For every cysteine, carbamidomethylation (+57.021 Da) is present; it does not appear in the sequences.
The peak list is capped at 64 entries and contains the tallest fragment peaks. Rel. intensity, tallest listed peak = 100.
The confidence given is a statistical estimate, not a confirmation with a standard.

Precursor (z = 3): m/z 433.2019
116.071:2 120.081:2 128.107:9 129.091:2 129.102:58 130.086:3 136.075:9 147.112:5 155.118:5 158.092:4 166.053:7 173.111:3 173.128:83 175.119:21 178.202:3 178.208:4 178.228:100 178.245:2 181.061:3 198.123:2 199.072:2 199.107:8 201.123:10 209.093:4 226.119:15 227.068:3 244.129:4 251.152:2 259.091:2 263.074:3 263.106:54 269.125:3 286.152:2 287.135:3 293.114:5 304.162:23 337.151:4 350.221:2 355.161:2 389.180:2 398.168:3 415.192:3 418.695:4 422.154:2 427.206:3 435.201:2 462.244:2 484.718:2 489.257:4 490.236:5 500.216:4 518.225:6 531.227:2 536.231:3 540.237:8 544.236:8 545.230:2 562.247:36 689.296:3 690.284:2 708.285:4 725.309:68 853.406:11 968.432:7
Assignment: TVEDKYEEER
Confidence in the match: 99%
PTMs: none
Chemical formula: C54H84N14O23
Precursor error: +0.4 ppm
Backbone bonds with an ion: 7 of 9
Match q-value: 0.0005
Observed mass: 1296.584 Da
Residues the ladder does not order: T1-V2
Ions assigned: 136.075 (imm(Y)) | 158.092 (y1-NH3) | 173.128 (a2) | 175.119 (y1) | 201.123 (b2) | 244.129 (DK internal) | 259.091 (EE internal) | 286.152 (y2-H2O) | 287.135 (y2-NH3) | 293.114 (YE internal) | 304.162 (y2) | 415.192 (y3-H2O) | 418.695 (y6-NH3(2+)) | 422.154 (YEE internal) | 427.206 (y6(2+)) | 484.718 (y7(2+)) | 536.231 (EDKY internal) | 540.237 (y8-H2O(2+)) | 544.236 (y4-H2O) | 562.247 (y4) | 708.285 (y5-NH3) | 725.309 (y5) | 853.406 (y6) | 968.432 (y7)

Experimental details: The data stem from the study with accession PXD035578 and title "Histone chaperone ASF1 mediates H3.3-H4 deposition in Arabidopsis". The biological material was derived from Arabidopsis thaliana. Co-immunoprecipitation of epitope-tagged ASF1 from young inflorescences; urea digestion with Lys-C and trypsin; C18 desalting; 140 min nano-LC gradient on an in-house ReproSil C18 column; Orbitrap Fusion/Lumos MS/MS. Conditions of this sample: strain: Col-0; method: IP-MS, 140 min gradient, Orbitrap. Enzyme: trypsin. Fragmentation was done with HCD.